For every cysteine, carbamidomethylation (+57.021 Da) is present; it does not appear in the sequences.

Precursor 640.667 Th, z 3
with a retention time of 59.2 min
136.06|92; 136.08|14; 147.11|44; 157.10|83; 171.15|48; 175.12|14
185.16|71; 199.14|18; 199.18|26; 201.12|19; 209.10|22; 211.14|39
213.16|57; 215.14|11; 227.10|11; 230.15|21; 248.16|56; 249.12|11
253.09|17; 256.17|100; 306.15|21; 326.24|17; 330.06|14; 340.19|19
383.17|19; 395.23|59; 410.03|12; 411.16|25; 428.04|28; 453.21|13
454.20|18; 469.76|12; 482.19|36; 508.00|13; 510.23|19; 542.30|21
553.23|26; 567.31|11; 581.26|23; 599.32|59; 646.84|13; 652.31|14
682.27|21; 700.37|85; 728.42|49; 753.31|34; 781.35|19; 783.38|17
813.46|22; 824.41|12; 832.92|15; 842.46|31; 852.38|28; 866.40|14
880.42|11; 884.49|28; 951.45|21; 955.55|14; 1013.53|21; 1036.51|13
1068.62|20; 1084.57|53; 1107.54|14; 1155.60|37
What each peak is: 147.11 -> y1 +K | 248.16 -> y2 +T | 395.23 -> y3 +F | 542.30 -> y4 +F | 599.32 -> y5 +G | 700.37 -> y6 +T | 813.46 -> y7 +I | 884.49 -> y8 +A | 1013.53 -> y9 +E | 1084.57 -> y10 +A | 1155.60 -> y11 +A | 646.84 -> y12++ +H | 783.38 -> y15++ +GTD | 832.92 -> y16++ +V | 157.10 -> b2 +GV | 256.17 -> b3 +V | 1036.51 -> b11 | 1107.54 -> b12 +A | 230.15 -> y2-H2O | 824.41 -> y16-NH3++ | 171.15 -> int VV-CO | 199.14 -> int VV | 209.10 -> int HA | 215.14 -> int IT | 249.12 -> int FT | 253.09 -> int DH | 306.15 -> int TGF | 411.16 -> int GTDH | 453.21 -> int TGFF
Proposed peptide: GVVVGTDHAAEAITGFFTK
P(correct): 0.99
Monoisotopic mass: 1918.9789 Da
Explained intensity: 52%
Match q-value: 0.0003
Order taken from the database: G1-V2, G5-D7
Probably co-isolated: LVLINPELLEK (2+, m/z 640.90): 213.16 -> b2 | 326.24 -> b3 | 728.42 -> y6 | 842.46 -> y7 | 955.55 -> y8 | 1068.62 -> y9

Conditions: Sample species: Klebsiella pneumoniae. Phosphoproteomics of bacteria using a phosphopeptide enrichment protocol designed to identify over 1000 phosphopeptides from a single bacterial sample, used to define serine/threonine phosphorylation motifs. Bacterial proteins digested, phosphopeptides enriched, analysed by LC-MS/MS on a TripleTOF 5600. Conditions of this sample: extract: phosphopeptide enrichment. Digestion protease: trypsin. The data come from TripleTOF 5600.